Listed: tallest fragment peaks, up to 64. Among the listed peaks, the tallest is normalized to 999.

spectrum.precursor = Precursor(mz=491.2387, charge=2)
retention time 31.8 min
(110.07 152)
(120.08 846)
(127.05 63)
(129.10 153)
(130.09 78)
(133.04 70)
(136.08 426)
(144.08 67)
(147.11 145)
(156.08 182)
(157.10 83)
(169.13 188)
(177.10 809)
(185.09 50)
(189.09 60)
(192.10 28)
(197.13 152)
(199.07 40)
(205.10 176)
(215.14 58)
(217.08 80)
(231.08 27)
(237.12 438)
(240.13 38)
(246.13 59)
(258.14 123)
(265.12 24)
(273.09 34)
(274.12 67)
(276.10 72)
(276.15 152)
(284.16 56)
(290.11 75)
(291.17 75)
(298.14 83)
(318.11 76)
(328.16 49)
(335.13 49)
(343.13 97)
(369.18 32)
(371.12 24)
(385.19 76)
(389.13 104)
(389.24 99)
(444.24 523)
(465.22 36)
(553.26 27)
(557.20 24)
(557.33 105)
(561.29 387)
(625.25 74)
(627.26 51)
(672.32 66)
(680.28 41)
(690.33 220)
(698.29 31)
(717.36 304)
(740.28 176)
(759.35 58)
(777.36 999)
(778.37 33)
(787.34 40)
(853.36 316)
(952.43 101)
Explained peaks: 129.10: y1-H2O, 130.09: y1-NH3, 133.04: immonium C(cam), 136.08: immonium Y, 147.11: y1, 237.12: a2, 258.14: y2-H2O, 265.12: b2, 276.15: y2, 298.14: PAE internal, 444.24: y4, 557.33: y5, 717.36: y6
Proposed peptide: TYC[+57.0215]IPAEK
Assignment confidence: near certain
Modified residues: carbamidomethylation on C3 | Calculated mass: 980.4637 Da | Mass error: -0.9 ppm | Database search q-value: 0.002 | Precursor neutral mass: 980.463 Da | Order not shown by the fragments: T1-Y2, P5-A6
Apparently also in the isolation window: GFSEGDIEK [z=2] - 205.10: b2, 389.24: y3, 561.29: y5, 690.33: y6, 777.36: y7

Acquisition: The biological material was derived from Schistosoma mansoni. Experimental condition: material: esophageal fragment of adult worm; time: adult, 45 days after mouse infection. Cleavage enzyme: trypsin. Acquisition was done on Q Exactive HF.